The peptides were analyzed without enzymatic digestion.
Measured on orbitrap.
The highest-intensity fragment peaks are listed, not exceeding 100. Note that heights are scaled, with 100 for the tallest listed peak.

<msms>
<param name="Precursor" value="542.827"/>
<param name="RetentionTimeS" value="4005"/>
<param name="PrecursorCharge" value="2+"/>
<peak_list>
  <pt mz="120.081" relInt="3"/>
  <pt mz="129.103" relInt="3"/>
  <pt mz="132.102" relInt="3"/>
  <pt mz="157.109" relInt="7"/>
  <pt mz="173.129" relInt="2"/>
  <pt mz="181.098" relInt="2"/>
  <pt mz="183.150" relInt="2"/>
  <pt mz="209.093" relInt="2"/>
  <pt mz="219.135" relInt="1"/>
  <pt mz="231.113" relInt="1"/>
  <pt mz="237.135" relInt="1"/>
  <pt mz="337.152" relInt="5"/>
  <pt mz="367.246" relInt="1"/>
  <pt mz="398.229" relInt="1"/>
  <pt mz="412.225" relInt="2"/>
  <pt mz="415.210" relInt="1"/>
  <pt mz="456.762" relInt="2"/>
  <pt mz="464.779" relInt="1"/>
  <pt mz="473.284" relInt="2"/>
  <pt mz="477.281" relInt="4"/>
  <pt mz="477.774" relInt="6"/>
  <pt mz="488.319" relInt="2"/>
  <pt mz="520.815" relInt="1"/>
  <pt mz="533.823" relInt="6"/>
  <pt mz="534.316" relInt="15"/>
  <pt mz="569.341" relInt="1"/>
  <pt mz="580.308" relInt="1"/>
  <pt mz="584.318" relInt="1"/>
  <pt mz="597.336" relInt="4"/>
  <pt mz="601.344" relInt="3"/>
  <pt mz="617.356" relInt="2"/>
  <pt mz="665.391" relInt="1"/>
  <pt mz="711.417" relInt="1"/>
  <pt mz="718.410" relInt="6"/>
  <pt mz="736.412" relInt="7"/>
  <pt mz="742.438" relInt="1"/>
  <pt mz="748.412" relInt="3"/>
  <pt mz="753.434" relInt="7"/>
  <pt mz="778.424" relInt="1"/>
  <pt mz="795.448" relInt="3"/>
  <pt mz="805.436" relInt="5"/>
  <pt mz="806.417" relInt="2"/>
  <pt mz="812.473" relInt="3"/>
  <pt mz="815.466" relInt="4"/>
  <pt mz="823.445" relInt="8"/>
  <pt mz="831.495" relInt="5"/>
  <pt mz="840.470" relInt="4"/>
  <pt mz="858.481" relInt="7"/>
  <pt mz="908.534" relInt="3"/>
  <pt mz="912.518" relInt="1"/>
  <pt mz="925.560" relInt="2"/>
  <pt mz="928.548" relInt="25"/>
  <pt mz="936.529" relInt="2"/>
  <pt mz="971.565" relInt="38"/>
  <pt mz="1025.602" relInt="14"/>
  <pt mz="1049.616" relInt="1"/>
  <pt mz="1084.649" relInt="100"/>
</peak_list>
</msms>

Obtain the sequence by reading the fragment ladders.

At charge 2+, a precursor m/z of 542.827 gives a neutral mass of 1083.639 Da.

y series, C-terminal end first, starting from the mass of water plus a proton (19.018):
y1 132.102: +113.084 = L/I
y(n) 488.319: +356.217 = unidentified residues
y(n) 718.410: +230.091 = a mass that would fit E + T, or M + V
y(n) 831.495: +113.085 = L/I
y(n) 928.548: +97.053 = P
The last y ion falls 156.10 short of MH+, which corresponds to R

Here is the b series, read from the N-terminus and starting from a proton (1.007):
b(n) 367.246: +366.239 = unidentified residues
b(n) 597.336: +230.090 = a mass that would fit E + T, or M + V
b(n) 753.434: +156.098 = R
b(n) 840.470: +87.036 = S
Step from the last b ion to MH+ less water: 226.17 = maybe L/I + L/I

Between the cleavages of b 840.470 and y 132.102, by the precursor mass: 113.08 = L/I

Reading, N- to C-terminus: RPL<gap 230.090>RSLL (unresolved stretches are given as masses). Leu and Ile weigh the same, so both are written L.

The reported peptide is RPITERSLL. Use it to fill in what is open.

Gap 230.090 -> TE (230.090)
The whole peptide comes to 1083.640 Da, against 1083.639 measured.

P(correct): 0.99
Peak labels: 132.102 y1; 237.135 b2-17; 367.246 b3; 412.225 b7-17^2+; 464.779 y8^2+; 477.281 b8^2+; 488.319 y4; 533.823 precursor-18^2+; 534.316 precursor-17^2+; 569.341 a5; 580.308 b5-17; 597.336 b5; 718.410 y6; 736.412 b6-17; 753.434 b6; 812.473 a7; 823.445 b7-17; 831.495 y7; 840.470 b7; 928.548 y8; 936.529 b8-17; 1084.649 precursor